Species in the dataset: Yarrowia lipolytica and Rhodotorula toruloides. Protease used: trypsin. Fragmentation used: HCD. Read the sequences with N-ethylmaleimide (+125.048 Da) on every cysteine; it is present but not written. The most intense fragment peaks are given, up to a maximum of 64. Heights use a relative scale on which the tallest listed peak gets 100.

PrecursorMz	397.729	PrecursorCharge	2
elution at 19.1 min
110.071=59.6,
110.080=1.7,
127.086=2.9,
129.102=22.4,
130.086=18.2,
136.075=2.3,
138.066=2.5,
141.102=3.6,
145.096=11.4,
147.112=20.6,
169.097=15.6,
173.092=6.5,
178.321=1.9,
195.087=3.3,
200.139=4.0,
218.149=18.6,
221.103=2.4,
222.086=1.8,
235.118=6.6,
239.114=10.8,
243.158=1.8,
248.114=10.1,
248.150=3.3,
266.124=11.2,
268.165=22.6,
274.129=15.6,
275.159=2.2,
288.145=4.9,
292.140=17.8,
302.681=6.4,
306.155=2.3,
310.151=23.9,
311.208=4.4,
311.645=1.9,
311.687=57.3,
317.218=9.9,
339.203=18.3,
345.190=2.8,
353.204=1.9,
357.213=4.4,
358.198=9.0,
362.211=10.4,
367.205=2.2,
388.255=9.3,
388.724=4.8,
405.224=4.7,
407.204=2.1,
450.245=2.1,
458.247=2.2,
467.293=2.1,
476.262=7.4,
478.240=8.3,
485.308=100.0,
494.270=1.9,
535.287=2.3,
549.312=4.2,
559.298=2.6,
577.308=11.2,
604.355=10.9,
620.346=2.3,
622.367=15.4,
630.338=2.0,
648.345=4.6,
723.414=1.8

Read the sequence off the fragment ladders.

A neutral mass of 793.443 Da follows from the precursor at m/z 397.729 with charge 2+.

y fragments, read from the C-terminus, starting with one water and one proton (19.018):
y1 147.112: +128.094 = K
y2 218.149: +71.037 = A
y3 317.218: +99.069 = V
y4 388.255: +71.037 = A
y5 485.308: +97.053 = P
y6 622.367: +137.059 = H
y7 723.414: +101.047 = T
Delta (MH+ - last y): 71.04 = A

Reading from the N-terminal end, the b series starts at a proton (1.007):
b2 173.092: +172.085 = a gap that fits A + T (order open)
b3 310.151: +137.059 = H
b4 407.204: +97.053 = P
b5 478.240: +71.036 = A
b6 577.308: +99.068 = V
b7 648.345: +71.037 = A
Last b -> MH+ - H2O (whole peptide): 128.10 = K

Calculated mass 793.445 Da; matched peptide ATHPAVAK.

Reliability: firm, 99%
Peak labels: 110.071 [immonium H], 129.102 [y1-H2O], 130.086 [y1-NH3], 141.102 [int. PA-CO], 145.096 [a2], 147.112 [y1], 169.097 [int. PA], 173.092 [b2], 200.139 [y2-H2O], 218.149 [y2], 221.103 [int. TH-H2O], 235.118 [int. HP], 239.114 [int. TH], 243.158 [y5++], 268.165 [int. PAV], 292.140 [b3-H2O], 306.155 [int. HPA], 310.151 [b3], 311.687 [y6++], 317.218 [y3], 339.203 [int. PAVA], 353.204 [y7-H2O++], 362.211 [y7++], 388.255 [y4], 388.724 [parent-H2O++], 405.224 [int. HPAV], 407.204 [b4], 450.245 [a5], 478.240 [b5], 485.308 [y5], 549.312 [a6], 559.298 [b6-H2O], 577.308 [b6], 620.346 [a7], 622.367 [y6], 630.338 [b7-H2O], 648.345 [b7], 723.414 [y7]